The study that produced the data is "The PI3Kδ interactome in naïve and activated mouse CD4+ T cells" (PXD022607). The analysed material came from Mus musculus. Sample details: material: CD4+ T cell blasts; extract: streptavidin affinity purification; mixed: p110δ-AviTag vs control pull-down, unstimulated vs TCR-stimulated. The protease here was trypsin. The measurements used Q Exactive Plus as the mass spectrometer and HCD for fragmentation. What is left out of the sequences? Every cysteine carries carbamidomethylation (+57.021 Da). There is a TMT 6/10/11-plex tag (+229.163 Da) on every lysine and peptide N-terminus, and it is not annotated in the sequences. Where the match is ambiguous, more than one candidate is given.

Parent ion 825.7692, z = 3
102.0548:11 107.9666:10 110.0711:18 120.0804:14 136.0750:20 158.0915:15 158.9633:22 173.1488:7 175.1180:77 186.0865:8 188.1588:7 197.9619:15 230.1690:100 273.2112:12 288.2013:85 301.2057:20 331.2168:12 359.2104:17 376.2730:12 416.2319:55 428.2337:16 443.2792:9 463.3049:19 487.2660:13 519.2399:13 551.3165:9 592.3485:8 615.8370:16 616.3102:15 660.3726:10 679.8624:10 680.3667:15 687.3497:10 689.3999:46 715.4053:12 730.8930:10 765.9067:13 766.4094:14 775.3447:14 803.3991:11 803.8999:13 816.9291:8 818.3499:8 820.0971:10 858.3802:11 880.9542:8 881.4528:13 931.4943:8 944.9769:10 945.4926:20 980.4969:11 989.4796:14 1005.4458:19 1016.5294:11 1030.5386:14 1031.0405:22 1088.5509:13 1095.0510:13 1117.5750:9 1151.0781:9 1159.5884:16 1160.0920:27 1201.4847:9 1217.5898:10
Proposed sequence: ADAEAGKEQTATEQAVEIR
Estimated probability: 99%
Other contenders: -
Formula: C98[13C]8H177N27[15N]2O38
Precursor error: -6.5 ppm
Share of listed intensity explained: 56%
Cleavages seen: 15 of 18
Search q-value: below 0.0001
Species: Mus musculus
Observed mass: 2474.286 Da
Residues the ladder does not order: G6-K7, T12-E13, V16-E17
Fragment assignments: 102.05 [imm(E)], 158.09 [y1-17], 175.12 [y1], 230.17 [cleaved tag], 273.21 [a1], 288.20 [y2], 301.21 [b1], 416.23 [b2], 487.27 [b3], 551.32 [b7(2+)], 615.84 [b8(2+)], 616.31 [b4], 679.86 [b9(2+)], 680.37 [b9(2+) 13C], 687.35 [b5], 715.41 [y6], 765.91 [b11(2+)], 766.41 [b11(2+) 13C], 820.10 [prec-17(3+)], 880.95 [b13(2+)], 881.45 [b13(2+) 13C], 944.98 [b14(2+)], 945.49 [y8], 980.50 [b15(2+)], 1016.53 [y9], 1030.54 [y17(2+)], 1031.04 [y17(2+) 13C], 1117.58 [y10]